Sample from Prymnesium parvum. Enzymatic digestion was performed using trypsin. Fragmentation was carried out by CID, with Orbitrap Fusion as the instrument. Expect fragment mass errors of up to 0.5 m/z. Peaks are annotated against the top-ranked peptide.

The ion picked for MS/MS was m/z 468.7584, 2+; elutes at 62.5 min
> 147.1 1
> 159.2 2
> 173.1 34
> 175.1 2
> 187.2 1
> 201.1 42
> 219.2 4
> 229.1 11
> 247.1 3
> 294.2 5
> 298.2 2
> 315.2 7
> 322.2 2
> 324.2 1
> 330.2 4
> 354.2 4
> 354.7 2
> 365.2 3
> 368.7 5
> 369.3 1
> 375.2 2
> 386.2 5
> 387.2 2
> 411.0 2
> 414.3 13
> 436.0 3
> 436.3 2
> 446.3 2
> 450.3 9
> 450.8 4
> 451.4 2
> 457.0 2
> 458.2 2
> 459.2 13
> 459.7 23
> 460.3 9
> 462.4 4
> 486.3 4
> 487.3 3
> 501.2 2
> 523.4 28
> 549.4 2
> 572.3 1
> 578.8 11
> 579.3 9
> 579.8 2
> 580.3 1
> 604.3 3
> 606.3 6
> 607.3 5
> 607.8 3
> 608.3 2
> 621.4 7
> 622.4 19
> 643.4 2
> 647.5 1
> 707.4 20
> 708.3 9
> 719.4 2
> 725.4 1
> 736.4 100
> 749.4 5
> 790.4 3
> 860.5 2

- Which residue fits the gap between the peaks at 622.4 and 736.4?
  For a gap of 114.0, the match is asparagine (N), with residue mass 114.0.

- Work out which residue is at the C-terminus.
  Residue: lysine (K).

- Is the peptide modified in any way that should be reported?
  None to report.

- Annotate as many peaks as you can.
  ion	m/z
y2+	294.2
y3+	365.2
y4+	436.3
y5+	523.4
y6+	622.4
y7+	736.4
y7++	368.7
b2+	201.1
b3+	315.2
b4+	414.3
b5+	501.2
b8+	790.4
y6-H2O+	604.3
b3-NH3+	298.2
a2+	173.1
a4+	386.2
p-H2O++	459.7

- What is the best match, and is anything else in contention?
  SLNVSAAFK
Conf.: confident
Other contenders: none found